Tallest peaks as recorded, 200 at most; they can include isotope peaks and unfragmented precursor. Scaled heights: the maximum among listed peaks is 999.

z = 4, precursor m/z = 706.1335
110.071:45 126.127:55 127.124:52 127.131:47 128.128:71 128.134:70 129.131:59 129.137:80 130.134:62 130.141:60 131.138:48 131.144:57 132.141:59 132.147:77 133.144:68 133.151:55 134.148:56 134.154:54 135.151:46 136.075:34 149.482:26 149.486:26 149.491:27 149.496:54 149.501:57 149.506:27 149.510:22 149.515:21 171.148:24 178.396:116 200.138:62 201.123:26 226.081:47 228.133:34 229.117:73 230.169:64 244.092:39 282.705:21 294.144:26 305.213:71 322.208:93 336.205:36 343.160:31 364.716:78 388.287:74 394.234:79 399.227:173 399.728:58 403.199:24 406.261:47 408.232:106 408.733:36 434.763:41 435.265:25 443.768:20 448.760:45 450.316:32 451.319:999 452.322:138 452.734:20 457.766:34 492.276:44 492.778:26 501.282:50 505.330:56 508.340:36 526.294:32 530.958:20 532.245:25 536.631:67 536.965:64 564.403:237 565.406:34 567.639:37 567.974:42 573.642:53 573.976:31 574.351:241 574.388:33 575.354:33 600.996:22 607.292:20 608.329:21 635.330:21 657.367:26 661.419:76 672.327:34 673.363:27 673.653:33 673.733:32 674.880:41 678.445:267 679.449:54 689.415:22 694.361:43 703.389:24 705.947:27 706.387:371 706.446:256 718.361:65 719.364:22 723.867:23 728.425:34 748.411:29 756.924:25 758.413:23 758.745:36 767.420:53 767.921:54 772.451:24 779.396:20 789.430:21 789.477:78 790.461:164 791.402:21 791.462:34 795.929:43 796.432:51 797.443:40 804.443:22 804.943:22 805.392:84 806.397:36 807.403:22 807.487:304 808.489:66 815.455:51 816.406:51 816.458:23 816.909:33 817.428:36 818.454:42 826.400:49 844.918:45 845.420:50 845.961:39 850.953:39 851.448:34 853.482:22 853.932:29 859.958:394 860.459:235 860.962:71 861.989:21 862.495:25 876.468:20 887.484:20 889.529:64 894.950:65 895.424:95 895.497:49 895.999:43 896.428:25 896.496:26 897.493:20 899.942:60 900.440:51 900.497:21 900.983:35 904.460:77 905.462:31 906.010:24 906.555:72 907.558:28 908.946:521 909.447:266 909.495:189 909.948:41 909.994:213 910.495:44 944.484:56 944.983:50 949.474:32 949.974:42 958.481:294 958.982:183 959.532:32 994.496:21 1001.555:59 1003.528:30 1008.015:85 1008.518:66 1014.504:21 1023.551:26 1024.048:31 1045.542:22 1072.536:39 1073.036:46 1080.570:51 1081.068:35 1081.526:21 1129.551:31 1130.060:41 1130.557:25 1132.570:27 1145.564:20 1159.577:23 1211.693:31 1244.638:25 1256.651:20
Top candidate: (tmtpro)-TVS(ph)PGSVSPIHGQGQVVENLK(tmtpro)
Confidence: 99%
Monoisotopic mass: 2820.5032 Da
Error: +0.6 ppm
Cleavages seen: 15 of 20
Protein: Intersectin-2 (ITSN2, Q9NZM3)
Residues: 882-902
Precursor neutral mass: 2820.505 Da
Residues the ladder does not order: P4-G5, S6-S8, P9-I10, G12-Q13
Fragment matches: 451.319 [y1]; 908.946 [b15^2]; 859.958 [b15-H3PO4^2]; 807.487 [y4]; 958.481 [b16^2]; 678.445 [y3]; 909.447 [b15^2 M+1]; 574.351 [b3-H3PO4]; 564.403 [y2]; 860.459 [b15-H3PO4^2 M+1]; 909.994 [b16-H3PO4^2 M+1]; 909.495 [b16-H3PO4^2]; 958.982 [b16^2 M+1]; 790.461 [y4-NH3]; 452.322 [y1 M+1]; 895.424 [b6-H2O]; 1008.015 [b17^2]; 129.137 [reporter]; 789.477 [y4-H2O]; 132.147 [reporter]; 661.419 [y3-NH3]; 229.117 [int(VE)]; 906.555 [y5]; 128.128 [reporter]; 860.962 [b15-H3PO4^2 M+2]; 305.213 [cleaved tag]; 128.134 [reporter]; 133.144 [reporter]; 808.489 [y4 M+1]; 1008.518 [b17^2 M+1]; 889.529 [y5-NH3]; 130.134 [reporter]; 200.138 [int(QV-CO)]; 130.141 [reporter]; 899.942 [b15-H2O^2]; 1001.555 [b8-H3PO4]; 129.131 [reporter]; 132.141 [reporter]; 131.144 [reporter]; 134.148 [reporter]; 505.330 [b2]; 126.127 [reporter]; 133.151 [reporter]; 767.921 [b13-H3PO4^2 M+1]; 679.449 [y3 M+1]; 134.154 [reporter]; 767.420 [b13-H3PO4^2]; 127.124 [reporter]; 816.406 [b13^2]; 900.440 [b15-H2O^2 M+1]; 1080.570 [b19-H3PO4^2]; 796.432 [b14-H3PO4^2 M+1]; 815.455 [b6-H3PO4]; 845.420 [b14^2 M+1]; 826.400 [b5]; 131.138 [reporter]; 226.081 [int(EN-H2O)]; 127.131 [reporter]; 406.261 [b1]; 135.151 [reporter]; 1073.036 [b18^2 M+1]; 844.918 [b14^2]; 110.071 [Imm-H]; 910.495 [b16-H3PO4^2 M+2]; 795.929 [b14-H3PO4^2]; 949.974 [b16-NH3^2]; 674.880 [b11-H3PO4^2]; 1130.060 [b19^2 M+1]; 909.948 [b15^2 M+2]; 244.092 [int(EN)]; 1072.536 [b18^2]; 1081.068 [b19-H3PO4^2 M+1]; 728.425 [b5-H3PO4]; 228.133 [int(QV)]; 672.327 [b3]; 791.462 [y4-NH3 M+1]; 565.406 [y2 M+1]; 816.909 [b13^2 M+1]; 575.354 [b3-H3PO4 M+1]; 949.474 [b16-H2O^2]; 343.160 [int(VEN)]; 1024.048 [b18-H3PO4^2 M+1]; 1211.693 [b10-H3PO4]; 1129.551 [b19^2]; 748.411 [y11-NH3^2]; 907.558 [y5 M+1]; 1023.551 [b18-H3PO4^2]; 201.123 [int(VE-CO)]; 1130.557 [b19^2 M+2]; 756.924 [y11^2]; 896.428 [b6-H2O M+1]; 862.495 [y13^2 M+1]; 703.389 [b12-H3PO4^2]; 723.867 [b11^2]; 816.458 [b6-H3PO4 M+1]; 853.482 [y13-NH3^2]; 1081.526 [b8-H2O]; 994.496 [b7-H2O]; 282.705 [y2^2]; 861.989 [y13^2]

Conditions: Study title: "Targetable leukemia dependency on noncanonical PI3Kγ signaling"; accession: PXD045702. Sample source (organism): Homo sapiens. Experimental condition: extract: phosphopeptide enrichment (Fe-NTA). The digest was prepared with trypsin. Peptides were fragmented with HCD and the spectra were recorded on Orbitrap Fusion Lumos.